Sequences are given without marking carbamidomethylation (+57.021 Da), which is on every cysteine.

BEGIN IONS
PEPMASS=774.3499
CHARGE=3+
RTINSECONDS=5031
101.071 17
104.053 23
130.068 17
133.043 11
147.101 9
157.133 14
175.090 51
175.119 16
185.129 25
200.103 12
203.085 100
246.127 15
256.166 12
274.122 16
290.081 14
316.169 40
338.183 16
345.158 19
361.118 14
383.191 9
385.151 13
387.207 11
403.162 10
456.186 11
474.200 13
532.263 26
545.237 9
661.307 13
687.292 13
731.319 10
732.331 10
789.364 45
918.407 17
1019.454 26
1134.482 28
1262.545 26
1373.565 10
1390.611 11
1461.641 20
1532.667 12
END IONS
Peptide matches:
1. MALAECLAAQQDTEGAEGHYR - 99%
Monoisotopic mass: 2320.0212 Da
Matched intensity: 91%
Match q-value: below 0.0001
Explained peaks: 101.071 immonium Q; 104.053 immonium M; 133.043 immonium C(cam); 157.133 internal AL-CO; 175.090 a2; 175.119 y1; 185.129 internal AL; 200.103 internal AQ; 203.085 b2; 246.127 internal CL-CO; 256.166 internal ALA; 274.122 internal CL; 290.081 internal EC; 316.169 b3; 338.183 y2; 345.158 internal CLA; 361.118 internal AEC; 387.207 b4; 403.162 internal ECL; 474.200 internal LAEC; 532.263 y4; 661.307 y5; 687.292 y12-NH3++; 731.319 y13++; 732.331 y6; 789.364 b7; 918.407 y8; 1019.454 y9; 1134.482 y10; 1262.545 y11; 1373.565 y12-NH3; 1390.611 y12; 1461.641 y13; 1532.667 b14

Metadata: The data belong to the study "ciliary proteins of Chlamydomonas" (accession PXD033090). Species: Chlamydomonas reinhardtii. Recorded for this sample: strain: 21gr (CC-1690, mt+); genotype: wild type; material: cilia. Enzymatic digestion was performed using trypsin. The measurements used Q Exactive HF as the mass spectrometer and HCD for fragmentation.